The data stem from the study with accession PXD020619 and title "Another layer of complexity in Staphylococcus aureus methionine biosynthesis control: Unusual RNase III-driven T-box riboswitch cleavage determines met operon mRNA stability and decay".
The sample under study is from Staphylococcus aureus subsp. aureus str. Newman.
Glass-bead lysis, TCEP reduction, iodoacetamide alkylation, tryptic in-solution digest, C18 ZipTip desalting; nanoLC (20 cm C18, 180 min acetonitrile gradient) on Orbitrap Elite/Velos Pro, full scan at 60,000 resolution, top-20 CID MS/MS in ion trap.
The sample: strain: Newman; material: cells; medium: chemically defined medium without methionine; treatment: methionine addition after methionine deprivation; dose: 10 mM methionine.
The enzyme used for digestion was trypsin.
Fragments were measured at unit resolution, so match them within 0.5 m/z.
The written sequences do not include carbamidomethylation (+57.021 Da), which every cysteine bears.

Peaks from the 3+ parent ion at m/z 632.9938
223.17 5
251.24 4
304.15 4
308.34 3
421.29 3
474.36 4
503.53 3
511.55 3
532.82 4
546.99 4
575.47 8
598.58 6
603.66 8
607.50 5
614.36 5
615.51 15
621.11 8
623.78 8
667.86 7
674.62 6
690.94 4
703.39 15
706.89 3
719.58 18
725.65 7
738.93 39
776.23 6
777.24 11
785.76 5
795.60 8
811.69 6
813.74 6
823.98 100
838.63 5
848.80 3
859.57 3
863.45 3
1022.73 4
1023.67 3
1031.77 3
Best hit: SYGLAAAIQEGAFDPDK(+8.01)K(+8.01)
Match confidence: 0.90
Error: -0.2 ppm
Explained intensity: 57%
Bond coverage: 6 of 17
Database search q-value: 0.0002
Source protein: Penicillin-binding protein 1 (pbpA, A0A0H3K8A4)
Organism: Staphylococcus aureus
Residues the ladder does not order: S1-Y2, A7-I8, Q9-K18
What each peak is:
ion	m/z
a2	223.17
b2	251.24
b4	421.29
y10++	575.47
y12++	667.86
y13++	703.39
a8	719.58
y14++	738.93
y15++	795.60
y16++	823.98